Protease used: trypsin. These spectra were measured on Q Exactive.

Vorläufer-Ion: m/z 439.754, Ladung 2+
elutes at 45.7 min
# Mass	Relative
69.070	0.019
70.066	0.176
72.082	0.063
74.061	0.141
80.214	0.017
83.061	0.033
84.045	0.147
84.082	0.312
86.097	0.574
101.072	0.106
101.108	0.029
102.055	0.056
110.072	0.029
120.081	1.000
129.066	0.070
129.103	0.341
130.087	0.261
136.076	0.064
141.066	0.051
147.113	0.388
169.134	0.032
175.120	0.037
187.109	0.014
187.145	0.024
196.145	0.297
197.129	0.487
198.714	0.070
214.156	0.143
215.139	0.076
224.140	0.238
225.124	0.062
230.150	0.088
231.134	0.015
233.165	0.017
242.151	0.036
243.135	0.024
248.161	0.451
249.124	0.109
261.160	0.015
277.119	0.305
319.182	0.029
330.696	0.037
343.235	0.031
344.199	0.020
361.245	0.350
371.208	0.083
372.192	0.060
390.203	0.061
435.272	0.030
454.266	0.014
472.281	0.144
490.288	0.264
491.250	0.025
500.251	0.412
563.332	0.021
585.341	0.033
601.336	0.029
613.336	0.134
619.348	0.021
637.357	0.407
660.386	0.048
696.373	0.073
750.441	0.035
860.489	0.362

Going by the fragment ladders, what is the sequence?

Precursor m/z 439.754, charge 2+, neutral mass 877.493 Da.

From a start of water plus a proton (19.018), the y ions read from the C-terminal end:
y1 147.113: +128.095 = K
y2 248.161: +101.048 = T
y3 361.245: +113.084 = L/I
y4 490.288: +129.043 = E
y5 637.357: +147.069 = F
y6 750.441: +113.084 = L/I
Spacing between the final y ion and MH+: 128.06 = Q

The matched peptide reads QLFELTK and has a calculated mass of 877.491 Da. The masses do not tell L from I, so that choice is not read from the ladders.

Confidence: 0.99
Interpreted peaks:
mz,ion
147.113,y1
248.161,y2
361.245,y3
490.288,y4
637.357,y5
319.182,y5 2+
750.441,y6
242.151,b2
129.103,y1-H2O
130.087,y1-NH3
230.150,y2-H2O
231.134,y2-NH3
343.235,y3-H2O
472.281,y4-H2O
619.348,y5-H2O
224.140,b2-H2O
225.124,b2-NH3
371.208,b3-H2O
372.192,b3-NH3
500.251,b4-H2O
613.336,b5-H2O
101.072,a1
214.156,a2
187.145,int LT-CO
197.129,int LT-H2O
215.139,int LT
233.165,int LF-CO
243.135,int EL
249.124,int FE-CO
261.160,int LF
277.119,int FE
390.203,int LFE
491.250,int FELT
74.061,immonium T
84.045,immonium E-H2O
84.082,immonium K-NH3
86.097,immonium L/I
101.108,immonium K
102.055,immonium E
120.081,immonium F